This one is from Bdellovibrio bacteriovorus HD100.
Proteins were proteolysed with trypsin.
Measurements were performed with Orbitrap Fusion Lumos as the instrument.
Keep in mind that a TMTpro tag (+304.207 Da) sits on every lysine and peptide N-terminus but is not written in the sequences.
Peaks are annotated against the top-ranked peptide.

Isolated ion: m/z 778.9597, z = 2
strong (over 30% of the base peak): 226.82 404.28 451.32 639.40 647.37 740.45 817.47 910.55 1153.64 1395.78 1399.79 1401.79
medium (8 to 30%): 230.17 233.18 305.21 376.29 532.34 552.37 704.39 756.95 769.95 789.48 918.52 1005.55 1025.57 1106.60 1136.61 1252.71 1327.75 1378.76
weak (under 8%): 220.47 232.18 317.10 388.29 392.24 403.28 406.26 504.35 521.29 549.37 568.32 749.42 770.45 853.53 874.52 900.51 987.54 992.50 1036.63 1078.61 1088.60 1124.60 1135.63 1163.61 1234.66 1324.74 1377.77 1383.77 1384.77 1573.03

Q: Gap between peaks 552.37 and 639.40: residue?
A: Subtraction gives 87.03, which matches the residue mass of serine (S) (87.03).

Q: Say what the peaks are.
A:
  451.32 y1+ +K
  552.37 y2+ +T
  639.40 y3+ +S
  740.45 y4+ +T
  853.53 y5+ +I
  910.55 y6+ +G
  1025.57 y7+ +D
  1153.64 y8+ +Q
  404.28 b1+ +V
  532.34 b2+ +Q
  647.37 b3+ +D
  704.39 b4+ +G
  817.47 b5+ +I
  918.52 b6+ +T
  1005.55 b7+ +S
  1106.60 b8+ +T
  1135.63 y8-H2O+
  1136.61 y8-NH3+
  568.32 y8-H2O++
  900.51 b6-H2O+
  987.54 b7-H2O+
  1088.60 b8-H2O+
  376.29 a1+
  504.35 a2+
  789.48 a5+
  1078.61 a8+
  769.95 precursor-H2O++
  770.45 precursor-NH3++
  305.21 intact tag

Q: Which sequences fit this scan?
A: VQDGITSTK (confidence 0.99)

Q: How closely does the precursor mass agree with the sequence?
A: Calc. m/z 778.9606, error -1.2 ppm.

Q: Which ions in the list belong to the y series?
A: y1, y2, y3, y4, y5, y6, y7 and y8.

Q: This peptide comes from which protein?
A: Outer membrane protein beta-barrel domain-containing protein (Bd2526, Q6MK84), residues 65 to 73.